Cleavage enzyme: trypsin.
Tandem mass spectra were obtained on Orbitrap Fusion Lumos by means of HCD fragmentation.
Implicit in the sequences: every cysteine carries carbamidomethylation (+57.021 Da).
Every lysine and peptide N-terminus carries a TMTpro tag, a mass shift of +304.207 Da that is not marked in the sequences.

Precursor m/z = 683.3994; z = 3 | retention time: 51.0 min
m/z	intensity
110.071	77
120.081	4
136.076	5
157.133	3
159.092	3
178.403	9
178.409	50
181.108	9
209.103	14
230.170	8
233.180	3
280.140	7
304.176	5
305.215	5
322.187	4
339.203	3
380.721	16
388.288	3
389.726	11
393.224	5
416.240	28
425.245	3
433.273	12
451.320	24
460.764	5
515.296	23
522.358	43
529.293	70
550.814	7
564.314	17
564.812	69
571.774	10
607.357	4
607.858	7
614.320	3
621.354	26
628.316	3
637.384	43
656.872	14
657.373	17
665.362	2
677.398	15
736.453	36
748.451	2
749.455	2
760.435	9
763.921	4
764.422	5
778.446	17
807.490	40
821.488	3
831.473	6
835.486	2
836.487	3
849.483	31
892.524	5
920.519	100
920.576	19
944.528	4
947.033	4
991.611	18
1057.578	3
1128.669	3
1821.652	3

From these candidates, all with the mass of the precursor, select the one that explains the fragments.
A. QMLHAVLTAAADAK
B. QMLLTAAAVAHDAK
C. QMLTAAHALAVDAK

Answer: C

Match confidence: 99%
Peaks accounted for: 451.320 [y1], 522.358 [y2], 637.384 [y3], 736.453 [y4], 807.490 [y5], 920.576 [y6], 991.611 [y7], 1128.669 [y8], 433.273 [b1], 564.314 [b2], 677.398 [b3], 778.446 [b4], 849.483 [b5], 920.519 [b6], 1057.578 [b7], 529.293 [b7^2], 564.812 [b8^2], 621.354 [b9^2], 656.872 [b10^2], 763.921 [b12^2], 760.435 [b4-18], 831.473 [b5-18], 821.488 [a5], 892.524 [a6], 181.108 [internal AH-28], 209.103 [internal AH], 280.140 [internal AAH], 322.187 [internal HAL], 393.224 [internal AHAL], 110.071 [imm H], 305.215 [cleaved tag], 657.373 [b10^2 13C], 764.422 [b12^2 13C]